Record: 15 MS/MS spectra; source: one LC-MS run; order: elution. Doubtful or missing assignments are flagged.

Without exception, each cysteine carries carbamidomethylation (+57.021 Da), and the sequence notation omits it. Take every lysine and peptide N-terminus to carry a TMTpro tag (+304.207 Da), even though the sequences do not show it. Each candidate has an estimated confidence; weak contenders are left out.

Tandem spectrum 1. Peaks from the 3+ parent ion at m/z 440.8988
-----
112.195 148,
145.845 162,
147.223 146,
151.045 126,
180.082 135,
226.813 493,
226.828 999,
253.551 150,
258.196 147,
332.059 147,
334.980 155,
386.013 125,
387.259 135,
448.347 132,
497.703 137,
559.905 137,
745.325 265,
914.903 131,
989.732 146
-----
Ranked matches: unidentified

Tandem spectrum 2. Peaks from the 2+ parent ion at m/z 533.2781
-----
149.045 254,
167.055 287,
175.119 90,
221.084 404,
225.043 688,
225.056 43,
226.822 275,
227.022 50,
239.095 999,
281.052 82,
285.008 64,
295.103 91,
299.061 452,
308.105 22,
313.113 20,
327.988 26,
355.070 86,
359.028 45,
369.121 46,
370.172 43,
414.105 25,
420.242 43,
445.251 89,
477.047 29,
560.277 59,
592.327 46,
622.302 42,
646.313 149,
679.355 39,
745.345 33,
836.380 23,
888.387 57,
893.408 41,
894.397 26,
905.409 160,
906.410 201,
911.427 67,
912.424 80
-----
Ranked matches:
1) DTASPDR (very low, 30%)
Peak labels:
  175.119 y1
  370.172 y3-NH3
  420.242 b1
  592.327 b3
  646.313 y6
  679.355 b4

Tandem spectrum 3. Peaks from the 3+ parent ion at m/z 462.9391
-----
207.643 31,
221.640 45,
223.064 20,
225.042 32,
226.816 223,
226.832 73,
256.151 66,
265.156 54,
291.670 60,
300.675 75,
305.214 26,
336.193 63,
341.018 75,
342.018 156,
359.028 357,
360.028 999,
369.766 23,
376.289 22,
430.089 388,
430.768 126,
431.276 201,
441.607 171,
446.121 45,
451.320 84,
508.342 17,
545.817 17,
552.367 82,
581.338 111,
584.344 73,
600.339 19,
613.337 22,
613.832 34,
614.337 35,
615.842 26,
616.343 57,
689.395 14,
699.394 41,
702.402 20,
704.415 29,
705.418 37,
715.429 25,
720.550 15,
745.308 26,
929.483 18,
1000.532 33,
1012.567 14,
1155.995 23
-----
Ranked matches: no reliable match

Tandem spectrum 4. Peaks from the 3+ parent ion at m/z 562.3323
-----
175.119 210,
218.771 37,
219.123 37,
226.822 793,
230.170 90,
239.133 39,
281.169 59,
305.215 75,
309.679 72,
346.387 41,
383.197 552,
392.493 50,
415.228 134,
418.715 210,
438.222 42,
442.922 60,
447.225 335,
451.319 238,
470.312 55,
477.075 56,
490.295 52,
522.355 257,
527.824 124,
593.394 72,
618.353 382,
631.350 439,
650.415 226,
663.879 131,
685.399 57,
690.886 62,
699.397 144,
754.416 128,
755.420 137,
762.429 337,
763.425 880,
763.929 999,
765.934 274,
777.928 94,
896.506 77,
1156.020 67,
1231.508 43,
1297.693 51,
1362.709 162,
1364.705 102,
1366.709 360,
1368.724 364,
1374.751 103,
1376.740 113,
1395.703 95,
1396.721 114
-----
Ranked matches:
1) TTKDTNGALR (moderate, 75%)
Peak labels:
  175.119 y1
  305.215 intact tag
  470.312 b3++
  527.824 b4++
  631.350 y6
  663.879 b7++
  690.886 b8-NH3++
  699.397 b8++

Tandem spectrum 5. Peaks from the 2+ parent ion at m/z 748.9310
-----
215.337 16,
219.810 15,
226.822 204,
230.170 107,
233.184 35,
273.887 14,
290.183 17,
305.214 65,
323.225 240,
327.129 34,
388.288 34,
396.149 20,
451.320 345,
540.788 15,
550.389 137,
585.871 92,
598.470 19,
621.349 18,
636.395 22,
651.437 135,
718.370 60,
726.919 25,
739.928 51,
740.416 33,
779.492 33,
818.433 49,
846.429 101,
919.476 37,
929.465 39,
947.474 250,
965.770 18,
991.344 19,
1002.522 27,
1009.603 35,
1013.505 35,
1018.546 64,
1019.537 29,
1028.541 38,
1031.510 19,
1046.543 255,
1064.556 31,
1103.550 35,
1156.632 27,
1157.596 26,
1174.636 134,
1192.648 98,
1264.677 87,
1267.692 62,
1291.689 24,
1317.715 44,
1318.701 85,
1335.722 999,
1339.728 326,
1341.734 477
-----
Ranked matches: unidentified

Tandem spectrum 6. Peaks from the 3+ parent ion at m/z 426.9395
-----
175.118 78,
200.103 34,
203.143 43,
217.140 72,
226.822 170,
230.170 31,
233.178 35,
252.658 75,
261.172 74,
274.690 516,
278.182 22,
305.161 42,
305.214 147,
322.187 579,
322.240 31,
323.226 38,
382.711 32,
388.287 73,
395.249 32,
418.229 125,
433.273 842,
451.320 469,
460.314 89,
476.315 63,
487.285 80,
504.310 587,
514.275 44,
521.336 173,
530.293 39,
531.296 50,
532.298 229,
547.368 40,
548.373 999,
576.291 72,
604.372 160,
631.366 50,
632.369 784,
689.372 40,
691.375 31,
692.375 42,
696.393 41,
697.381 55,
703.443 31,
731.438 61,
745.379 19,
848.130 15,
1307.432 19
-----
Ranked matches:
1) AQGAVPK (low, 40%)
2) QAGAVPK (very low, 15%)
The order of two neighbouring residues is in doubt.
Peak labels (first sequence):
  274.690 y2++
  305.214 intact tag
  451.320 y1
  476.315 a2
  487.285 b2-NH3
  504.310 b2
  548.373 y2
  604.372 a4
  632.369 b4
  703.443 a5
  731.438 b5

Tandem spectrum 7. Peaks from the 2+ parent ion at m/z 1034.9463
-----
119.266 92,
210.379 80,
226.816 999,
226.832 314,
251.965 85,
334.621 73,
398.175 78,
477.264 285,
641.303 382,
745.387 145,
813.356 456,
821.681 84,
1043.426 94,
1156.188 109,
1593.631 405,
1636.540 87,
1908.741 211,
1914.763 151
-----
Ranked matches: no reliable match

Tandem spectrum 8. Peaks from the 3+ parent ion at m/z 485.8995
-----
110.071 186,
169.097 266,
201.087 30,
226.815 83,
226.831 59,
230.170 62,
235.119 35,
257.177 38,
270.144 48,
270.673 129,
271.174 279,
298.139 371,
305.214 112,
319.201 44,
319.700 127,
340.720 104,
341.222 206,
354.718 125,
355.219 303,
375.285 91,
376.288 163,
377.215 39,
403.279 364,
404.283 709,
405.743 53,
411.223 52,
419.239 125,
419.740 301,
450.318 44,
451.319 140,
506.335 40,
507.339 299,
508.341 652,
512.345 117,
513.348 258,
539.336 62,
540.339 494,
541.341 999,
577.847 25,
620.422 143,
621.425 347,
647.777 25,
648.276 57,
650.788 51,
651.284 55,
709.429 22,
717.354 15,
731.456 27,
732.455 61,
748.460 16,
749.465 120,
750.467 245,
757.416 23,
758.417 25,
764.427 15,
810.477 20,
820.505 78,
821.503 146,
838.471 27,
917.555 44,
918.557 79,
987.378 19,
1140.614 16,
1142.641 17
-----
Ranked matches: no peptide assigned

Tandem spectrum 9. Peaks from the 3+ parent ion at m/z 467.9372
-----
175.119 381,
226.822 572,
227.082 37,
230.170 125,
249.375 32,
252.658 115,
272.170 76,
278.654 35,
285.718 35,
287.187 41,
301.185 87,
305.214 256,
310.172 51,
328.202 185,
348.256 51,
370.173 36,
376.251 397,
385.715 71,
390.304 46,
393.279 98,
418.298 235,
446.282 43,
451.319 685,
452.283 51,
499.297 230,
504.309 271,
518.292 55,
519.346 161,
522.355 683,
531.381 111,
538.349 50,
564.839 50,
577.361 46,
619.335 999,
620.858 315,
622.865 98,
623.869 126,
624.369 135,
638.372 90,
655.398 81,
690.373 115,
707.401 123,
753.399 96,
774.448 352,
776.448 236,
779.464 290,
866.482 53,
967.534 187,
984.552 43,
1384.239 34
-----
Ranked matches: no peptide assigned

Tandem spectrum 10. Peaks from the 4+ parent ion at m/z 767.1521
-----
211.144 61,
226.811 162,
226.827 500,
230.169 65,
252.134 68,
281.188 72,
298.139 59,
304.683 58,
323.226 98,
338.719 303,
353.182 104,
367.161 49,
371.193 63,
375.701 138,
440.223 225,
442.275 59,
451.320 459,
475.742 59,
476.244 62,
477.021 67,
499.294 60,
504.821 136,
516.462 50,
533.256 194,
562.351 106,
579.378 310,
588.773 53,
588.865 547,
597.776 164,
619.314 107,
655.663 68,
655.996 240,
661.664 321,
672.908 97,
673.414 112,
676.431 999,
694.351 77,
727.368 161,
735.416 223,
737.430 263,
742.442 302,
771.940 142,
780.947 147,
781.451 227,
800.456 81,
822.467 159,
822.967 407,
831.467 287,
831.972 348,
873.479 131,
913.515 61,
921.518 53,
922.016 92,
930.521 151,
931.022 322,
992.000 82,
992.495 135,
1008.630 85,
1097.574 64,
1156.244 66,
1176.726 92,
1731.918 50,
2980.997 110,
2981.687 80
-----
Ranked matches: unidentified

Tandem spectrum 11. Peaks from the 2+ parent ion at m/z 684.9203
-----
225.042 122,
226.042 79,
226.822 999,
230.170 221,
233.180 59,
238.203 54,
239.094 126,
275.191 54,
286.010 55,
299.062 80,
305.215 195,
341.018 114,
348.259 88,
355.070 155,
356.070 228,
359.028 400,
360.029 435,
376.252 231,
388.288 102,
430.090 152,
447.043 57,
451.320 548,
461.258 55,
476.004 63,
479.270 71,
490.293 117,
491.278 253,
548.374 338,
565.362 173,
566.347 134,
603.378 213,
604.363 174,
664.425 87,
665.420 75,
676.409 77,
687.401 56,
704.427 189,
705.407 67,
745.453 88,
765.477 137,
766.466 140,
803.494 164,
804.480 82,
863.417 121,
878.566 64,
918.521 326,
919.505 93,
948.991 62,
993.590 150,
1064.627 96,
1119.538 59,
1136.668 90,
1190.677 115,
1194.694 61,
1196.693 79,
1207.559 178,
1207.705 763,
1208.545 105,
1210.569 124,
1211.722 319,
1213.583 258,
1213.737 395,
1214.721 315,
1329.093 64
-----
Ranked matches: not identified

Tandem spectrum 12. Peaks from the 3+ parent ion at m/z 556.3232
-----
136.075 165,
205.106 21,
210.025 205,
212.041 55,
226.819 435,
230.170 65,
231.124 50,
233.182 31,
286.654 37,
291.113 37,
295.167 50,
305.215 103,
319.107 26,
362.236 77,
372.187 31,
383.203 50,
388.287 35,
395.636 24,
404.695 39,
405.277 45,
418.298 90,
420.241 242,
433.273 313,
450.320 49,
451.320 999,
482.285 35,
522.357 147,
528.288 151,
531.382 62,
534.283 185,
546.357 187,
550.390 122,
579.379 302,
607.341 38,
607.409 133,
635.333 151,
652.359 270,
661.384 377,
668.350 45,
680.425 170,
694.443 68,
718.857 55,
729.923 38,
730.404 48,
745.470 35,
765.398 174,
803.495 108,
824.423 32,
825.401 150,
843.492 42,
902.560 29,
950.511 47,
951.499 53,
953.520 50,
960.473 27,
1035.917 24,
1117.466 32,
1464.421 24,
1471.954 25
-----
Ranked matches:
1) IISQGVPADAVHR (moderate, 80%)
Peak labels:
  305.215 intact tag
  383.203 y7++
  418.298 b1
  482.285 y4
  531.382 b2
  668.350 y6
  765.398 y7
  803.495 b5
  902.560 b6

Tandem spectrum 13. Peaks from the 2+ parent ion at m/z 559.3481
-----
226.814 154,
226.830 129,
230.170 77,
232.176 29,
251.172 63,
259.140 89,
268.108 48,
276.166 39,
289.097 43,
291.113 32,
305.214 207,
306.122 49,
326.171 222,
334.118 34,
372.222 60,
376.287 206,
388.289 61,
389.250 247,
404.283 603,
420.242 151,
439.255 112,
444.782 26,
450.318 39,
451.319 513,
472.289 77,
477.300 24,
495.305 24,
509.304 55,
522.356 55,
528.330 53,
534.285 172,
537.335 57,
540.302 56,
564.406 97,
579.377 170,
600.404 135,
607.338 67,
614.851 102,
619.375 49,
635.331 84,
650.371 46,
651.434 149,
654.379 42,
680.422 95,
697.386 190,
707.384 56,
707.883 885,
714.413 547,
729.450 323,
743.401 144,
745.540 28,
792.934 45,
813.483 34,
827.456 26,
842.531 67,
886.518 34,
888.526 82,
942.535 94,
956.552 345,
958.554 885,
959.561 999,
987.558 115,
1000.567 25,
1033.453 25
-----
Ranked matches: unknown

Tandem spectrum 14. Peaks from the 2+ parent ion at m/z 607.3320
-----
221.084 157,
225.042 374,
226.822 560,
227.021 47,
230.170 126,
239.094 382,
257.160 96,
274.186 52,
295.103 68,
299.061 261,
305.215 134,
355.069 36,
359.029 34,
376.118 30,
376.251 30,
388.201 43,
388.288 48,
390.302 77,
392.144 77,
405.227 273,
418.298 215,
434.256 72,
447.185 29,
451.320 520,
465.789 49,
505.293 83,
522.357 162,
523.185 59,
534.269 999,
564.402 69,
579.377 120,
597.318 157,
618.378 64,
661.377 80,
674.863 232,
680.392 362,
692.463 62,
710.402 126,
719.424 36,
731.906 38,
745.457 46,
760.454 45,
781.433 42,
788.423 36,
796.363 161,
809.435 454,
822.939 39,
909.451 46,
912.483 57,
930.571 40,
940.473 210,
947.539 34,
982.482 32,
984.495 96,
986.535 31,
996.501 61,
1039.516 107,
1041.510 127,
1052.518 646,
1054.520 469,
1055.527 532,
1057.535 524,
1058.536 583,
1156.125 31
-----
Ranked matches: no peptide assigned

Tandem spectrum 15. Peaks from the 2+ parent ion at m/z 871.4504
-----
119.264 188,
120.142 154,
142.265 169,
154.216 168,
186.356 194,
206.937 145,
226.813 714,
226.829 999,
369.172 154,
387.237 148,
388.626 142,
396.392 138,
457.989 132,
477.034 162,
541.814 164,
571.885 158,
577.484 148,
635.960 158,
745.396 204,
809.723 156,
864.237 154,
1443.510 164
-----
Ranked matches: not identified

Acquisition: Species of origin: Bdellovibrio bacteriovorus HD100. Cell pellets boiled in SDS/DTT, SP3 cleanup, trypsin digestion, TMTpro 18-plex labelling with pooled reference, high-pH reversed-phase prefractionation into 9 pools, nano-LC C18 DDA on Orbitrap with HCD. Conditions of this sample: strain: HD100 and K-12 MG1655; material: cell pellet; genotype: wild type; medium: Ca/HEPES buffer. Protein cleavage by trypsin. The mass spectrometer was Orbitrap Fusion Lumos.